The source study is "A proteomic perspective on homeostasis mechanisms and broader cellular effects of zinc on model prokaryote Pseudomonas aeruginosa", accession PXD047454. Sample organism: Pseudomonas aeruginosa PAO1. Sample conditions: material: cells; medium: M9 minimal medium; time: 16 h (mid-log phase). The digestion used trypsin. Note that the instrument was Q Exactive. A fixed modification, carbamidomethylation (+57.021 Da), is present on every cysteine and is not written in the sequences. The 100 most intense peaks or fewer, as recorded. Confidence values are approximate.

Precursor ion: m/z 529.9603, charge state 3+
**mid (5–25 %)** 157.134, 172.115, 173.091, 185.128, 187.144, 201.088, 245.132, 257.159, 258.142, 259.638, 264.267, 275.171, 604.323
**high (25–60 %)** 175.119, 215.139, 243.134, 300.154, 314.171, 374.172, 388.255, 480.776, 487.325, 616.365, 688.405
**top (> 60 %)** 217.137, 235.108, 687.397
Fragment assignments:
y2+ 275.171
y3+ 388.255
y4+ 487.325
y5+ 616.365
y6+ 687.397
b2+ 245.132
b3+ 374.172
y2-H2O+ 257.159
y2-NH3+ 258.142
a2+ 217.137
internal LA-CO 157.134
internal AE-CO 173.091
internal LA 185.128
internal TL-CO 187.144
internal AE 201.088
internal TL 215.139
internal LE 243.134
internal AEV 300.154
internal ELA 314.171
y6+ M+1 688.405
Sequence: MLELAETLAEVLQK
Estimated confidence: 0.99
Other candidates: none in contention
Molecular formula: C70H122N16O23S
Mass error: +0.1 ppm
Intensity explained: 74%
Bonds covered: 7 of 13
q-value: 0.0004
Organism: Pseudomonas aeruginosa
Stretches of unproven order: M1-L2, L4-L8, Q13-K14